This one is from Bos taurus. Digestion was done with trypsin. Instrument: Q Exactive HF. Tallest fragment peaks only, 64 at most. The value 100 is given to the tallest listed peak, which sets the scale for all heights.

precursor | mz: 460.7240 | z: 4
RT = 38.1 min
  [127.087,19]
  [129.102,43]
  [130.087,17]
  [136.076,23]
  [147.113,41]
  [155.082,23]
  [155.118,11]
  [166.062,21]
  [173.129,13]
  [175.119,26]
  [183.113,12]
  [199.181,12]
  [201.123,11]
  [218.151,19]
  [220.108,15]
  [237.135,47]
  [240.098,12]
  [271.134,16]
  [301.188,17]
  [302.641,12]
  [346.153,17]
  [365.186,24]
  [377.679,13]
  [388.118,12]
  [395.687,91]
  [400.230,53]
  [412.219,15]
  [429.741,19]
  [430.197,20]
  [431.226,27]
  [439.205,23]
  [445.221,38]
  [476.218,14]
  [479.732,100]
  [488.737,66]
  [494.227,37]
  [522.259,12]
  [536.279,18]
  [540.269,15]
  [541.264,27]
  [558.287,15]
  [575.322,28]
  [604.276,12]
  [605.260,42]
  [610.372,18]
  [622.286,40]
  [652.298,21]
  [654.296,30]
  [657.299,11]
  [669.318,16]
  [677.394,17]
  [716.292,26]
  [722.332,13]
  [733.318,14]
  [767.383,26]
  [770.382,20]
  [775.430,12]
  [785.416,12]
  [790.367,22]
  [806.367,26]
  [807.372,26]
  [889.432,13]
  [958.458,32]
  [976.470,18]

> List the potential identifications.
VHMGHLDVSLEQEM(ox)AK (99%)

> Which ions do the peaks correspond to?
129.102: y1-H2O; 130.087: y1-NH3; 147.113: y1; 201.123: y2-NH3; 218.151: y2; 237.135: b2; 301.188: y3-CH4SO; 302.641: y5-H2O²⁺; 365.186: y3; 395.687: b7²⁺; 445.221: b8²⁺; 476.218: y4-H2O; 479.732: b9-H2O²⁺; 488.737: b9²⁺; 494.227: y4; 536.279: b10-H2O²⁺; 558.287: y5-CH4SO; 604.276: y5-H2O; 605.260: y5-NH3; 622.286: y5; 733.318: y6-H2O; 790.367: b7; 889.432: b8; 958.458: b9-H2O; 976.470: b9

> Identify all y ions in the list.
y1, y2, y3, y4 and y5.

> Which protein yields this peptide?
Acetyl-coenzyme A synthetase (ACSS1, A4FUC5), residues 244 to 259; number of other genes with the same peptide: 1.